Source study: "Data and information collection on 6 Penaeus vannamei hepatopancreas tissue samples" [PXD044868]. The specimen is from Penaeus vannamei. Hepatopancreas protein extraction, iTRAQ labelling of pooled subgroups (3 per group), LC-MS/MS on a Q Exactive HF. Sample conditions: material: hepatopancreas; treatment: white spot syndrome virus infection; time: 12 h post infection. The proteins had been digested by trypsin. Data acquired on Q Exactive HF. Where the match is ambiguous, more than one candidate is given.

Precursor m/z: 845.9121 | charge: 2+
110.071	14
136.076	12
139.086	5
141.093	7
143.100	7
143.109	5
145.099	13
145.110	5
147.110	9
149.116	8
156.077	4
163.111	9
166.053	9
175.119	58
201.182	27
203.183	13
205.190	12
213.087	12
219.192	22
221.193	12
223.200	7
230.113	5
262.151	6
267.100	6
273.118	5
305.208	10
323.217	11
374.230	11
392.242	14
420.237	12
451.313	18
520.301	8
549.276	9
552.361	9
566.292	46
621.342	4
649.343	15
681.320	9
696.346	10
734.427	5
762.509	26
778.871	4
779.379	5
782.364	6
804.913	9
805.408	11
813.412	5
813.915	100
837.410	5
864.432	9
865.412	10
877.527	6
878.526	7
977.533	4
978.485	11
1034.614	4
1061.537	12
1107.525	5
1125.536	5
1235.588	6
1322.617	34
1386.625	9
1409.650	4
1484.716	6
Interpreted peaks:
- 136.08: Imm-Y
- 175.12: y1
- 273.12: y2-NH3
- 392.24: b1
- 520.30: b2
- 566.29: y4
- 621.34: a3
- 649.34: b3
- 681.32: y5
- 782.36: y6
- 813.92: parent-CH4SO 2+
- 978.49: y8-CH4SO
- 1061.54: b7-CH4SO
- 1107.53: b7-H2O
- 1125.54: b7
- 1235.59: y10-CH4SO
Proposed sequence: [+304.2054]-SQELM[+15.9949]TDYLDR, confident, 99%
Elemental formula: C64[13C]7H115N18[15N]O26S; Calculated monoisotopic mass: 1689.8187 Da; Error: -5.3 ppm; Matched intensity: 40%; Bond coverage: 7 of 10; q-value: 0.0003; Cleavage: one end was not made by the enzyme